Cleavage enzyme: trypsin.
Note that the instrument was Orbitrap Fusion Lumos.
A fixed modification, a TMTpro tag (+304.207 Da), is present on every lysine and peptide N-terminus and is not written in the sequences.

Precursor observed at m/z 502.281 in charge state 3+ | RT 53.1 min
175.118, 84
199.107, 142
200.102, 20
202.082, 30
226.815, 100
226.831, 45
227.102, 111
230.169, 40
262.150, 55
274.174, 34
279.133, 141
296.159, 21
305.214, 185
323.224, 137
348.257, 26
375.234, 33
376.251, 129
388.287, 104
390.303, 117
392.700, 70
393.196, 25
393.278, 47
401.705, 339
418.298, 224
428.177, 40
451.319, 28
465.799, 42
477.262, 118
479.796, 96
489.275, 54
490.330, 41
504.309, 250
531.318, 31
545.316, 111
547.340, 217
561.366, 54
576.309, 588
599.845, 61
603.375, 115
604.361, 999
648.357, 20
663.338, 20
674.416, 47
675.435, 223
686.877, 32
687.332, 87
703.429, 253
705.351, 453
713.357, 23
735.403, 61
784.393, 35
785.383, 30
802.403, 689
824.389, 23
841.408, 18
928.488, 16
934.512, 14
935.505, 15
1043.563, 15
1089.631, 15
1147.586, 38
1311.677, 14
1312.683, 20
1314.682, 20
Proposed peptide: IEGVPESNISR (confident)
Mods: only the fixed ones
Chemical formula: C58[13C]7H110N16[15N]2O22
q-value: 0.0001
Residues the ladder does not order: none
Fragment assignments: 604.361 = b3, 802.403 = y7, 576.309 = y5, 705.351 = y6, 401.705 = y7++, 703.429 = b4, 418.298 = b1, 675.435 = a4, 547.340 = b2, 305.214 = tag ion, 199.107 = int PE-CO, 390.303 = a1, 227.102 = int PE, 175.118 = y1, 392.700 = y7-H2O++, 262.150 = y2, 489.275 = y4, 428.177 = int PESN, 784.393 = y7-H2O, 375.234 = y3, 785.383 = y7-NH3, 202.082 = int SN, 393.196 = y7-NH3++